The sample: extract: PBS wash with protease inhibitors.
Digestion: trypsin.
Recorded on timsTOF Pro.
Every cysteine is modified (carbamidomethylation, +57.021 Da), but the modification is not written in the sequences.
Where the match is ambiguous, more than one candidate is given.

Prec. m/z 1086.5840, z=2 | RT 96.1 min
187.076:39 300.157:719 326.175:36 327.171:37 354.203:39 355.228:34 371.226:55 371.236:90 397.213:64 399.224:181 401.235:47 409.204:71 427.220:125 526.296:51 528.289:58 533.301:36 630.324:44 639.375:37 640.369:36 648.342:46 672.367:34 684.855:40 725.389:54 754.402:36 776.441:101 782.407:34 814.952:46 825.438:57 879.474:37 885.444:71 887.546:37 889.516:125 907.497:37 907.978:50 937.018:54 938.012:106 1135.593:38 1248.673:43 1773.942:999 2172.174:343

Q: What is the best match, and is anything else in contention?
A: GELVPLDTVLDMIKDAMIAK [very strong, 99%]

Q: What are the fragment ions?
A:
1773.942,y_16
300.157,b_3
2172.174,precursor
399.224,b_4
427.220,PLDT internal
889.516,y_8
776.441,y_7
825.438,b_8
937.018,y_17^2
648.342,y_6
630.324,y_6-H2O
1248.673,y_11
1135.593,y_10
639.375,PLDTVL internal
533.301,y_5
326.175,PLD internal
754.402,b_14-NH3^2
782.407,y_14^2

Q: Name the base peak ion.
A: The peak at m/z 1773.942 is the ion y_16, which here means the last 16 residues (PLDTVLDMIKDAMIAK), charge 1+.

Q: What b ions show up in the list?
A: b3, b4 and b8.